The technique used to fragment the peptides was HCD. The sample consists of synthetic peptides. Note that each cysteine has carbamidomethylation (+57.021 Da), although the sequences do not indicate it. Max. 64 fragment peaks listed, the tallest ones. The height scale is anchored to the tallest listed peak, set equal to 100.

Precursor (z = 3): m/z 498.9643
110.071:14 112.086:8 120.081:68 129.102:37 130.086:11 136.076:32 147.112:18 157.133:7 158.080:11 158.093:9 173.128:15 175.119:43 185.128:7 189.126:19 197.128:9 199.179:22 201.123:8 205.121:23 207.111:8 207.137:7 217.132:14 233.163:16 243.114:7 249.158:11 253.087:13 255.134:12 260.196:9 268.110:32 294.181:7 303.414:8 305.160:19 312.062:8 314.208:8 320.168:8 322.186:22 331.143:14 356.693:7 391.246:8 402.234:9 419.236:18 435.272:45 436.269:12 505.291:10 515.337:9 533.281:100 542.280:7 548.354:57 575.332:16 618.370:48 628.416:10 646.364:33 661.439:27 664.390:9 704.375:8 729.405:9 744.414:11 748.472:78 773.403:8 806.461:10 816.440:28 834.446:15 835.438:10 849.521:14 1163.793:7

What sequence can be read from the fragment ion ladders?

The precursor, m/z 498.9643 with charge state 3+, has neutral mass 1493.871 Da.

Reading the y ions from the C-terminus, with water plus a proton (19.018) as the start:
y1 175.119: +156.101 = R
y2 322.186: +147.067 = F
y3 435.272: +113.086 = L/I
y4 548.354: +113.082 = L/I
y5 661.439: +113.085 = L/I
y6 748.472: +87.033 = S
y7 849.521: +101.049 = T
Between the last y ion and the whole peptide (MH+): 645.36 = an unresolved gap

b ions read from the N-terminal end; the starting point is a proton (1.007):
b2 320.168: +319.161 = a gap, perhaps R + Y
b3 419.236: +99.068 = V
b4 533.281: +114.045 = N
b5 646.364: +113.083 = L/I
b7 834.446: +188.082 = a gap, perhaps S + T

Putting the steps together: [gap 319.161]VNLTSLLLFR. This is not a full sequence. Read L as L or I.

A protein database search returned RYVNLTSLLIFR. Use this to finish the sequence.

RY accounts for the 319.161 gap (calc. 319.164).
Total: 1493.872 Da calculated, 1493.871 Da from the precursor.

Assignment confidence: 99%
Labelled peaks: y1 (175.119), y2 (322.186), y3 (435.272), y4 (548.354), y5 (661.439), y6 (748.472), y7 (849.521), b2 (320.168), b3 (419.236), b4 (533.281), b5 (646.364), b7 (834.446), y1-NH3 (158.093), y2-NH3 (305.160), b6-H2O (729.405), b7-H2O (816.440), a3 (391.246), a4 (505.291), a5 (618.370), SL-CO internal (173.128), SL internal (201.123), SLL internal (314.208), imm R-NH3 (112.086), imm F (120.081), imm Y (136.076)